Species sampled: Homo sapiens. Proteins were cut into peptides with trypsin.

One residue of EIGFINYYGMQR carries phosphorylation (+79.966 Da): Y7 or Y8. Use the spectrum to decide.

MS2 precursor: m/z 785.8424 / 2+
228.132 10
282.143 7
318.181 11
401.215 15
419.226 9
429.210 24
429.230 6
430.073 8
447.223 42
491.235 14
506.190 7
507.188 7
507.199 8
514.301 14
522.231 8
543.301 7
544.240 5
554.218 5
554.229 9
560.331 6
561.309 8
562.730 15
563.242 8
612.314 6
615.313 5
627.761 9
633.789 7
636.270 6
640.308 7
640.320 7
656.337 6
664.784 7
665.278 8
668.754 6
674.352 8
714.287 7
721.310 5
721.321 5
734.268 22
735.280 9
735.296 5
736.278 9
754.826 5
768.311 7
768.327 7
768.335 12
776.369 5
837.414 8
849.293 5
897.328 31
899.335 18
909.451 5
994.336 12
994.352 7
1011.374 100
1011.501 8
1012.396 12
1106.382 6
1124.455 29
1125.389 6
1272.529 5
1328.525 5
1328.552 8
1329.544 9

The fragment evidence, y5+ at 734.268 and b7+ at 837.414, agrees with Y8 but not with Y7. The modification is assigned to Y8: EIGFINYY[+79.9663]GMQR.

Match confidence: very strong
Interpreted peaks:
- 228.132: internal IN
- 282.143: b3-H2O+
- 318.181: internal IGF
- 419.226: a4+
- 429.210: b4-H2O+
- 447.223: b4+
- 491.235: y4+
- 506.190: y7++
- 554.218: y8-NH3++
- 562.730: y8++
- 627.761: y9-NH3++
- 636.270: y9++
- 656.337: b6-H2O+
- 664.784: y10++
- 674.352: b6+
- 721.321: y11++
- 734.268: y5+
- 837.414: b7+
- 897.328: y6+
- 994.352: y7-NH3+
- 1011.374: y7+
- 1124.455: y8+
- 1328.552: y10+